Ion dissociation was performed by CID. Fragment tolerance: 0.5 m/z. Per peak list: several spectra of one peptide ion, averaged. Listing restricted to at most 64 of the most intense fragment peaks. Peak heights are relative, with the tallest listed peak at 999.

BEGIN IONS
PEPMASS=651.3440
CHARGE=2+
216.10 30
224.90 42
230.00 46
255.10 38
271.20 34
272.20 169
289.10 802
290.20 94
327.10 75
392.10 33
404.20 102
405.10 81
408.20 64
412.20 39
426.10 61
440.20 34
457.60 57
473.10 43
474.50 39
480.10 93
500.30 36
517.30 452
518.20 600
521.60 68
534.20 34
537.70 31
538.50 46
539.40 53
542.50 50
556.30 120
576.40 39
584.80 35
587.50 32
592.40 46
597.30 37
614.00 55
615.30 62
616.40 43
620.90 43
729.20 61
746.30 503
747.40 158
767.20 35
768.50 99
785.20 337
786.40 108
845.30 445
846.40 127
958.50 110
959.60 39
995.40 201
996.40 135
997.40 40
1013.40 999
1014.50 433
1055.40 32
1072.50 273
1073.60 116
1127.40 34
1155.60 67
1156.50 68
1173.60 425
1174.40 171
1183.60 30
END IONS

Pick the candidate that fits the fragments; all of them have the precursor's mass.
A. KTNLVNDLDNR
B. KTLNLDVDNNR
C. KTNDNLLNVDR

KTNLVNDLDNR, listed as A.

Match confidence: very strong, 99%
Marked peaks: b9 1013.40, y2 289.10, y6 746.30, y4 517.30, y7 845.30, b9 isotope 1014.50, y10 1173.60, b7 785.20, y9 1072.50, b9-H2O 995.40, y10 isotope 1174.40, y2-NH3 272.20, y6 isotope 747.40, b9-H2O isotope 996.40, y7 isotope 846.40, b5 556.30, y9 isotope 1073.60, y8 958.50, y3 404.20, b7-NH3 768.50, y8^2+ 480.10, b3-NH3 327.10, y10-NH3 1156.50, y10-H2O 1155.60, y5-NH3 615.30, y6-NH3 729.20, b5-NH3 539.40, b2 230.00, y8 isotope 959.60, y4-NH3 500.30, y2-H2O 271.20, b4-NH3 440.20, b10 1127.40, y9-NH3 1055.40, y10^2+ 587.50